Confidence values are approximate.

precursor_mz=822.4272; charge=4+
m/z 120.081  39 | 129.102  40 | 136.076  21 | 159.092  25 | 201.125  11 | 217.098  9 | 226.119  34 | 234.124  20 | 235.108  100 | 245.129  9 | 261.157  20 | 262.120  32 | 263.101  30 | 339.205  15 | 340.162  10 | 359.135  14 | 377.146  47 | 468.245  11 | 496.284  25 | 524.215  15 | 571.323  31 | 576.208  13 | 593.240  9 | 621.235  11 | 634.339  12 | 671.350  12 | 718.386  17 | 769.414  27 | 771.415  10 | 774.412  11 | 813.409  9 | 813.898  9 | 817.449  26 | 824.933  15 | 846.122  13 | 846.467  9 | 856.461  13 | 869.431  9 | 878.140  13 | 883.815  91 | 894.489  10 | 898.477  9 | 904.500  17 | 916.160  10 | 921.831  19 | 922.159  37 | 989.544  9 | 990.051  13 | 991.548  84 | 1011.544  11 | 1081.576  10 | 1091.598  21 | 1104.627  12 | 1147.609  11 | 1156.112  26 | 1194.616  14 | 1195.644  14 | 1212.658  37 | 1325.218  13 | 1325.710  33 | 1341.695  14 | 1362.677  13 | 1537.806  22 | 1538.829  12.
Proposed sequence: DFNFNPQLEGFAIKQPVFSFNKFPNVNK
How sure: 99%
Mods: none
Monoisotopic mass: 3285.6611 Da
Precursor error: +5.6 ppm
Cleavages seen: 15 of 27
From protein: Carbamoyl-phosphate synthase, large subunit (Celly_0164, F0RGH4)
Protein positions: 886-913
Species: Cellulophaga lytica
Residues the ladder does not order: D1-F2, P6-Q7, G10-F11, A12-Q15, P16-V17, S19-N21, P24-V26, N27-K28
Peaks accounted for: 120.081 (Imm-F), 129.102 (y1-H2O+), 226.119 (int PQ), 234.124 (int FN-CO), 235.108 (a2+), 245.129 (int FP), 261.157 (y2+), 262.120 (int FN), 263.101 (b2+), 339.205 (int PQL), 340.162 (int NPQ), 359.135 (b3-H2O+), 377.146 (b3+), 468.245 (int PQLE), 524.215 (b4+), 571.323 (y5+), 621.235 (b5-NH3+), 671.350 (y11++), 718.386 (y6+), 769.414 (y13++), 824.933 (y14-NH3++), 846.467 (y7+), 883.815 (y23+++), 921.831 (y24+++), 922.159 (y24+++ isotope), 989.544 (y17++), 990.051 (y17++ isotope), 1091.598 (y19++), 1147.609 (y20-NH3++), 1156.112 (y20++), 1194.616 (y10+), 1212.658 (y21++), 1325.218 (y23++), 1325.710 (y23++ isotope), 1341.695 (y11+), 1537.806 (y13+)

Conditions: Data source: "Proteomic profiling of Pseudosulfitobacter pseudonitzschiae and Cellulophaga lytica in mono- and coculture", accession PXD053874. Species in the dataset: Cellulophaga lytica and Pseudosulfitobacter pseudonitzschiae. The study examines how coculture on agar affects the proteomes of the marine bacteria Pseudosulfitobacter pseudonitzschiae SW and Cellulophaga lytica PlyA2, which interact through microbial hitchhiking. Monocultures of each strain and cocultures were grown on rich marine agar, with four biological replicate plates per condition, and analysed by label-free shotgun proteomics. Sample conditions: material: cells from agar colonies; medium: RMAR agar (1.2% agar). Proteolysis: trypsin. Instrument: Orbitrap Exploris 480, HCD.